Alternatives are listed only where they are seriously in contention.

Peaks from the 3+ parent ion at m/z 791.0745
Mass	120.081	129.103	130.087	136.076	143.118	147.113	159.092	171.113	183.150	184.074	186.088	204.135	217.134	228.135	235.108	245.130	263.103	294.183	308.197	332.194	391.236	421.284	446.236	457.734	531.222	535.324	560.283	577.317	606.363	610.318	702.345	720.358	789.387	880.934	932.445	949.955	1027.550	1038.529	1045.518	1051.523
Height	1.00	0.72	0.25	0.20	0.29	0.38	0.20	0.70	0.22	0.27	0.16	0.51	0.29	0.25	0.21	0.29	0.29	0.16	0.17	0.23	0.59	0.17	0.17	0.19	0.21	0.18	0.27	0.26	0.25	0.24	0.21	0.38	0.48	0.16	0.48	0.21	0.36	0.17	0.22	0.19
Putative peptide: VAVPPFTFVSFDRPIYESDGK, 0.90
PTMs: none
Theoretical neutral mass: 2370.1896 Da
Explained intensity: 40%
Backbone bonds with an ion: 5 of 20
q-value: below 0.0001
Measured neutral mass: 2370.202 Da
Order taken from the database: V1-A2, P4-F6, T7-D19
Explained peaks: y1 147.113; y2 204.135; y15^2 880.934; y18^2 1051.523; b2 171.113; y1-18 129.103; y1-17 130.087; b10-18 1027.550; a2 143.118; internal VPP 294.183; immonium F 120.081; immonium Y 136.076

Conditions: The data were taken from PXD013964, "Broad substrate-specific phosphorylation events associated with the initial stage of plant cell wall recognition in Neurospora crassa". The sample was obtained from Neurospora crassa. Sample conditions: strain: FGSC 2489; genotype: wild type; medium: Vogel's salts, pre-grown on 2% sucrose; treatment: cellobiose; dose: 0.5%; time: 2 minute. Digestion enzyme: trypsin. For these measurements the instrument was Q Exactive.